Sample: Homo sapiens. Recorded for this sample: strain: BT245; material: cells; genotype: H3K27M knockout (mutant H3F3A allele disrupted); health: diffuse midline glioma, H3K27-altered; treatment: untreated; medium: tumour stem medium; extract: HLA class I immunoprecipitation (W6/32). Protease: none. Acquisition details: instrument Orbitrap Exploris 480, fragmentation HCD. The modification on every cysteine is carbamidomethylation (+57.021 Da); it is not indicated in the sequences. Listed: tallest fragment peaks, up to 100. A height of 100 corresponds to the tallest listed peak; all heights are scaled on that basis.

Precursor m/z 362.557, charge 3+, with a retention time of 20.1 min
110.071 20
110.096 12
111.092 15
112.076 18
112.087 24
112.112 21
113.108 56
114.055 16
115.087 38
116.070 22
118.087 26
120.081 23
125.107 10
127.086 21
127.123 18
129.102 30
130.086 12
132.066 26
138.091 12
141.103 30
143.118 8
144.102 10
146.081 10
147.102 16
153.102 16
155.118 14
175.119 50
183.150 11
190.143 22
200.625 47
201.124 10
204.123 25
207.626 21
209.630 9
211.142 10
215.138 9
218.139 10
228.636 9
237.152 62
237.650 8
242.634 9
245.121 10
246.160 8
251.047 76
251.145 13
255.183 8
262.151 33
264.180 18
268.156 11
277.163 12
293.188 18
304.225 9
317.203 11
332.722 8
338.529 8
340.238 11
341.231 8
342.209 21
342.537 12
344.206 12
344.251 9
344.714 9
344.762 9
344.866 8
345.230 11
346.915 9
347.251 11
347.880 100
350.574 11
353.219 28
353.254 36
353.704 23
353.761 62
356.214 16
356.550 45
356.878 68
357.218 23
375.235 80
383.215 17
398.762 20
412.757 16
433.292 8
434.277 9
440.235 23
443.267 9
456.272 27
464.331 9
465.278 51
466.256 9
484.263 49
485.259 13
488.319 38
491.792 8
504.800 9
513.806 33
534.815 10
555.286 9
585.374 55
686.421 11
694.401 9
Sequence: RSRTPLISR
How sure: confident
PTMs: none
Chemical formula: C45H84N18O13
Intensity explained: 33%
Cleavages seen: 7 of 8
From protein: Serine/arginine repetitive matrix protein 2 (SRRM2, Q9UQ35)
Protein positions: 1877-1885
Organism: Homo sapiens
Assigned peaks: 112.087 Imm-R-NH3, 175.119 y1, 200.625 b3++, 242.634 b4-NH3++, 245.121 y2-NH3, 251.145 b4++, 262.151 y2, 293.188 y5++, 356.214 b6++, 356.550 prec-H2O+++, 356.878 prec-NH3+++, 357.218 y3-H2O, 375.235 y3, 383.215 b3-NH3, 412.757 b7++, 456.272 b8++, 465.278 y8++, 484.263 b4-NH3, 488.319 y4, 585.374 y5, 686.421 y6, 694.401 b6-NH3